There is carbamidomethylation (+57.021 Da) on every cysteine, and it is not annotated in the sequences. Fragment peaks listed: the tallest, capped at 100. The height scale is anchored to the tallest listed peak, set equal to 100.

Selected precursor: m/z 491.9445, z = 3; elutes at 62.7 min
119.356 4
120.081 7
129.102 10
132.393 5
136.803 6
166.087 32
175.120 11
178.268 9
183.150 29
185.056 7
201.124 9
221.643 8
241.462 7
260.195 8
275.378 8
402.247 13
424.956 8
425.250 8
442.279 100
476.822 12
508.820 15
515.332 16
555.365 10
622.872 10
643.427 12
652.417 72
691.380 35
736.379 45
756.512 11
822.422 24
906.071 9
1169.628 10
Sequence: KNLYTAMPLPIGR (0.90)
Modified residues: none | Monoisotopic mass: 1472.8174 Da | Share of listed intensity explained: 47% | Backbone bonds with an ion: 5 of 12 | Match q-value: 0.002 | Protein: Protein argonaute-2 (AGO2, Q9UKV8) | Protein positions: 98-110 | Protein's organism: Homo sapiens | Measured neutral mass: 1472.812 Da | Residues whose order the peaks leave open: K1-A6, P10-G12
Peak assignments: 175.120 is y1 +R; 442.279 is y4 +PIG; 221.643 is y4 2+; 555.365 is y5 +L; 652.417 is y6 +P; 691.380 is b6; 822.422 is b7 +M; 425.250 is y4-NH3

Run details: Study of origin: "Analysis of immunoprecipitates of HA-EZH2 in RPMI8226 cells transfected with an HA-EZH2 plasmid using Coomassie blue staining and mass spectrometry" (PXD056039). Species sampled: Homo sapiens. Experimental condition: strain: RPMI8226; material: myeloma cell line immunoprecipitate; genotype: transfected with HA-EZH2 plasmid; treatment: anti-HA immunoprecipitation (bait HA-EZH2); extract: anti-HA immunoprecipitate, SDS-PAGE gel band, trypsin digest. The proteins had been digested by trypsin. Spectra from LTQ Orbitrap, fragmentation method HCD.